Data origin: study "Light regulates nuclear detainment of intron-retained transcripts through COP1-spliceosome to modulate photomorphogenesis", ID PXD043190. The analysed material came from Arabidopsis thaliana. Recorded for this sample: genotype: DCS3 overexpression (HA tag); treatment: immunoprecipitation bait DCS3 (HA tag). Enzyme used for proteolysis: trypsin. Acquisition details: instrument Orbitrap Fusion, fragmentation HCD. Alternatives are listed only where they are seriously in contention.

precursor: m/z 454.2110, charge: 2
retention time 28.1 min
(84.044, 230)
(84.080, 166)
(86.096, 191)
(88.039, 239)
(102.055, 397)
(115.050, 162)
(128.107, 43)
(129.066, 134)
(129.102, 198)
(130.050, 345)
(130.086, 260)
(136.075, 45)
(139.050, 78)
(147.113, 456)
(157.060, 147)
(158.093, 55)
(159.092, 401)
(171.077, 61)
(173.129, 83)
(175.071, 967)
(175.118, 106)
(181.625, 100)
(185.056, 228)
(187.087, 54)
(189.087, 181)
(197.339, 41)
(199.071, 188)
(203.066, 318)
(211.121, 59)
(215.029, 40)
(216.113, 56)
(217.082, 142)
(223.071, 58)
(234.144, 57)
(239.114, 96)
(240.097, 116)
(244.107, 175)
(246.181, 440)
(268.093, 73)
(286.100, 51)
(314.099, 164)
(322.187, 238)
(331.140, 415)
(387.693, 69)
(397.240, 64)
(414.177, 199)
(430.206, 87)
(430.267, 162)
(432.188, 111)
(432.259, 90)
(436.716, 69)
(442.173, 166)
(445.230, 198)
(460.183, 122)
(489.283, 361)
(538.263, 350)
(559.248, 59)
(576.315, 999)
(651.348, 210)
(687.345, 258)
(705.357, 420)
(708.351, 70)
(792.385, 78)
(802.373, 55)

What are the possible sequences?
  DSESGWVK, secure

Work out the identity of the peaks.
147.113 -> y1; 246.181 -> y2; 432.259 -> y3; 489.283 -> y4; 576.315 -> y5; 705.357 -> y6; 792.385 -> y7; 203.066 -> b2; 129.102 -> y1-H2O; 130.086 -> y1-NH3; 687.345 -> y6-H2O; 387.693 -> y7-H2O++; 185.056 -> b2-H2O; 314.099 -> b3-H2O; 88.039 -> a1; 175.071 -> a2; 189.087 -> internal SE-CO; 199.071 -> internal SE-H2O; 216.113 -> internal GW-CO; 217.082 -> internal SE; 244.107 -> internal GW; 331.140 -> internal SGW; 430.206 -> internal SGWV; 460.183 -> internal ESGW; 84.044 -> immonium E-H2O; 84.080 -> immonium K-NH3; 102.055 -> immonium E; 159.092 -> immonium W

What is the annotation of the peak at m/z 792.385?
The peak at m/z 792.385 is assigned to y7, which represents the last 7 residues (SESGWVK), charge 1+.

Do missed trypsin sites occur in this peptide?
None were missed.